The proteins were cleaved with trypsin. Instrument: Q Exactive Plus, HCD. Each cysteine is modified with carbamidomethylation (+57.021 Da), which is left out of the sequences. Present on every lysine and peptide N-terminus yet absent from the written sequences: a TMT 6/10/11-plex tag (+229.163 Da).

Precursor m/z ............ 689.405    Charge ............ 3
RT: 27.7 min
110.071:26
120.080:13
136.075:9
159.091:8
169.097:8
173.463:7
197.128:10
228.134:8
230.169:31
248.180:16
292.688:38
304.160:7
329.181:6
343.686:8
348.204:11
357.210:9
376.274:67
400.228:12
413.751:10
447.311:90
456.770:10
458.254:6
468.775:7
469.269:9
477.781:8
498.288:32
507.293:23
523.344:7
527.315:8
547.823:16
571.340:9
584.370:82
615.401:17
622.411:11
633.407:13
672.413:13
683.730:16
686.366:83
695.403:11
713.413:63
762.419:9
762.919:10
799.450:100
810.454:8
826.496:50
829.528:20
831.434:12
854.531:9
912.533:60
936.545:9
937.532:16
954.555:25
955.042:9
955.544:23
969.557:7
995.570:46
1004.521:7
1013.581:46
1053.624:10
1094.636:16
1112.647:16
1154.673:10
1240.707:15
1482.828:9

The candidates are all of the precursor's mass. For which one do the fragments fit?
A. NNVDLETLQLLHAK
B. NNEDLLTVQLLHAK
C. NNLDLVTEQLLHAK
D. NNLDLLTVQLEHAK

Answer: D
Ion matches (b and y): 7 for A, 7 for B, 10 for C and 23 for D.

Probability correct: 0.99
Matched peaks: H immonium at 110.071, internal NL at 228.134, cleaved tag at 230.169, y3++ at 292.688, internal TVQ at 329.181, y4-H2O++ at 348.204, y4++ at 357.210, y1 at 376.274, y5++ at 413.751, y2 at 447.311, b2 at 458.254, y6-H2O++ at 468.775, y6-NH3++ at 469.269, y6++ at 477.781, y7++ at 527.315, b3 at 571.340, y3 at 584.370, parent-NH3+++ at 683.730, b4 at 686.366, y4-H2O at 695.403, y4 at 713.413, b5 at 799.450, b12++ at 810.454, y5 at 826.496, b6 at 912.533, y6-H2O at 936.545, y6-NH3 at 937.532, y6 at 954.555, b7-H2O at 995.570, b7 at 1013.581, y7 at 1053.624, b8-H2O at 1094.636, b8 at 1112.647, y8 at 1154.673, b9 at 1240.707, b11 at 1482.828